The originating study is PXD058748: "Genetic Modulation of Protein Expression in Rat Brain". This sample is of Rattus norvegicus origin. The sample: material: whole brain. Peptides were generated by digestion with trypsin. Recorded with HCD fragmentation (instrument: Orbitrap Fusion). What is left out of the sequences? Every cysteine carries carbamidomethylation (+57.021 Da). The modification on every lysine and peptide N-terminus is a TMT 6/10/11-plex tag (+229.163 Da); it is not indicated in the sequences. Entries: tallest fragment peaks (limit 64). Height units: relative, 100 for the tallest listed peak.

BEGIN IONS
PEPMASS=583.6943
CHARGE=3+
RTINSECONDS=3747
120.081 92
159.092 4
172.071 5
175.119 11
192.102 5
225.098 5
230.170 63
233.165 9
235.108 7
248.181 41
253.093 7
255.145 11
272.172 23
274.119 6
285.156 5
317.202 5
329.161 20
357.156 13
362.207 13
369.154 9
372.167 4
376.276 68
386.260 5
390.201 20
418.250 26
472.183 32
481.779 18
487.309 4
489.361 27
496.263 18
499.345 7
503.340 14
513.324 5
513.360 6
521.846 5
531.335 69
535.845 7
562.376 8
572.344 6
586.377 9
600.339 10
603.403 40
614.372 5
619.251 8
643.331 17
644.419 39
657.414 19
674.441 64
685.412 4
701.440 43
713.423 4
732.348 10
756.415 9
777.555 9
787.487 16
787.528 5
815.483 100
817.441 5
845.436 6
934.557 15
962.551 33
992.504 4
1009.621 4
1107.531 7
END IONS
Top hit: STIIGNFIANLK (high, 99%)
Calculated monoisotopic mass: 1748.0602 Da; Precursor error: +0.5 ppm; Share of listed intensity explained: 64%; Neutral mass: 1748.061 Da
Matched peaks: 120.081 F immonium, 172.071 int GN, 230.170 whole tag, 285.156 int IGN, 317.202 b1, 376.276 y1, 418.250 b2, 489.361 y2, 503.340 a3, 513.324 b3-18, 531.335 b3, 586.377 y3-17, 603.403 y3, 644.419 b4, 657.414 y4-17, 674.441 y4, 701.440 b5, 787.487 a6, 787.528 y5, 815.483 b6, 934.557 a7, 962.551 b7